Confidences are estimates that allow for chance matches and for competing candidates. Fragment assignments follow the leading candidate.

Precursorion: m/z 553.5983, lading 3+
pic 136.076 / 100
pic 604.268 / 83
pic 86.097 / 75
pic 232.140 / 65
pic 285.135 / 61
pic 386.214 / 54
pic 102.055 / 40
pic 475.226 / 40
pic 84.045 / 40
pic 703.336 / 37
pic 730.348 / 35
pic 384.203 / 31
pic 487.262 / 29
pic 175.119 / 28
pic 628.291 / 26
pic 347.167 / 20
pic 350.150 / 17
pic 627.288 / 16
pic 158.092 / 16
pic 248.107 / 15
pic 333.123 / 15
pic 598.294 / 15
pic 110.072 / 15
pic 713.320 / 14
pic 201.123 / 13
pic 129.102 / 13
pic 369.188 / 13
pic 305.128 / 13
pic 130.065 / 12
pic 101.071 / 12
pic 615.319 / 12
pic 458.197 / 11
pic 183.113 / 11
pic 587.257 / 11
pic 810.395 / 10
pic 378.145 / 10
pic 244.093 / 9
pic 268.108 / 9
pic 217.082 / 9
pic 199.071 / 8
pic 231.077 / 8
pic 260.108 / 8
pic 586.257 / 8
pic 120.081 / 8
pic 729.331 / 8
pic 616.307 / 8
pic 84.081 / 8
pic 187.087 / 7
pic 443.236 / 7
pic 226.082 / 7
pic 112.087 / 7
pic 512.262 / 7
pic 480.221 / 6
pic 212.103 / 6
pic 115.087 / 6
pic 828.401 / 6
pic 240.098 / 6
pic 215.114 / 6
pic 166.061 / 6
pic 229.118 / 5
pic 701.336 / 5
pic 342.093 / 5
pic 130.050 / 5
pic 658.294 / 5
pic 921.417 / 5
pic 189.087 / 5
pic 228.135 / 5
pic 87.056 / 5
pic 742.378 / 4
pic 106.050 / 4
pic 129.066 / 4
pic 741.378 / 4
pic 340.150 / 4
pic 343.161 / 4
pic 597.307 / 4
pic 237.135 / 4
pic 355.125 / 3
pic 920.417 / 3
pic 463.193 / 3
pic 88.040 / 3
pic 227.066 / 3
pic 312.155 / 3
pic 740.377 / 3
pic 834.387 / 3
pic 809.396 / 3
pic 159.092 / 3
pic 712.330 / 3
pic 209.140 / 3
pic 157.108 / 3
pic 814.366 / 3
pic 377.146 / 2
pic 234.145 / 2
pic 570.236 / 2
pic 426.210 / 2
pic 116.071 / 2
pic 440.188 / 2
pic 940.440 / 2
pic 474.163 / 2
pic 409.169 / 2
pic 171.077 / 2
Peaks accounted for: y5 at 604.268, immonium L/I at 86.097, y2 at 232.140, b2 at 285.135, immonium E at 102.055, y4 at 475.226, immonium E-H2O at 84.045, y6 at 703.336, b3 at 384.203, y1 at 175.119, y3 at 347.167, b5 at 627.288, y1-NH3 at 158.092, immonium H at 110.072, internal-LS at 201.123, immonium Q at 101.071, y4-NH3 at 458.197, internal-LS-H2O at 183.113, internal-QN(+0.98) at 244.093, internal-SQ(+0.98) at 217.082, internal-SQ(+0.98)-H2O at 199.071, y5-H2O at 586.257, immonium F at 120.081, immonium R-NH3 at 112.087, b4 at 512.262, internal-HVQN(+0.98) at 480.221, y2-NH3 at 215.114, internal-N(+0.98)L at 229.118, internal-SQ(+0.98)-CO at 189.087, internal-VQ at 228.135, internal-VQN(+0.98) at 343.161, internal-HV at 237.135, immonium D at 88.040, b6 at 740.377, b7-H2O at 809.396, internal-HV-CO at 209.140, y1-H2O at 157.108, y7-H2O at 814.366
Putative peptide: FHVQN(+0.98)LSQ(+0.98)VEQDGR (possible, 60%); FHVQN(+0.98)LSQVEQDGR selected as M+1 (unlikely, 35%)
The 1 Da shift has two readings: isotope or deamidation.
Observed mass: 1657.773 Da

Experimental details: Experimental condition: organism: Spodoptera frugiperda; extract: in-gel tryptic digest. Digestion was done with trypsin. Instrument of acquisition: Q Exactive HF. Note that fragments of known charge are reported as if singly charged.